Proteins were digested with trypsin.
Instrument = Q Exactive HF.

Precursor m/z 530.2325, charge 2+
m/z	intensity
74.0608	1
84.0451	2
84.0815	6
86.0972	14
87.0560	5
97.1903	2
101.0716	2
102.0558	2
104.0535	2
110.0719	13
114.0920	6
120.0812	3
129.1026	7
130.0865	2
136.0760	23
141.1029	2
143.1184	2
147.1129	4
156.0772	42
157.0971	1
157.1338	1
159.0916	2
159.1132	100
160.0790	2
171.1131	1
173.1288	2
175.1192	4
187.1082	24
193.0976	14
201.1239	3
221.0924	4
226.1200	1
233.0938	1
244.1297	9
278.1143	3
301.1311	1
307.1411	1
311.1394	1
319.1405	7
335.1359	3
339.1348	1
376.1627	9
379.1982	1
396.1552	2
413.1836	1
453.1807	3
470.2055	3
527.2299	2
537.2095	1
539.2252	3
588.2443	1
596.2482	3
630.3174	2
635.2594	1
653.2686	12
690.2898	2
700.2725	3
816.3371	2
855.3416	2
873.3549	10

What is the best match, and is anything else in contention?
SVGYGGYGYH
Estimated probability: 0.99

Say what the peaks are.
159.1132 = a2, 156.0772 = y1, 187.1082 = b2, 136.0760 = immonium Y, 193.0976 = internal GY-28, 110.0719 = immonium H, 653.2686 = y6, 873.3549 = y8, 244.1297 = b3, 376.1627 = y3, 319.1405 = y2, 129.1026 = internal VG-28, 221.0924 = internal GY, 335.1359 = internal GYGG, 278.1143 = internal GYG, 539.2252 = y4, 596.2482 = y5, 816.3371 = y7, 301.1311 = y2-18, 226.1200 = b3-18, 157.0971 = internal VG

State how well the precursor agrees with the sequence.
Expected m/z 530.2302; deviation +4.4 ppm.

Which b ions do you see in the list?
b2 and b3.

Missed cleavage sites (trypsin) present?
It has none.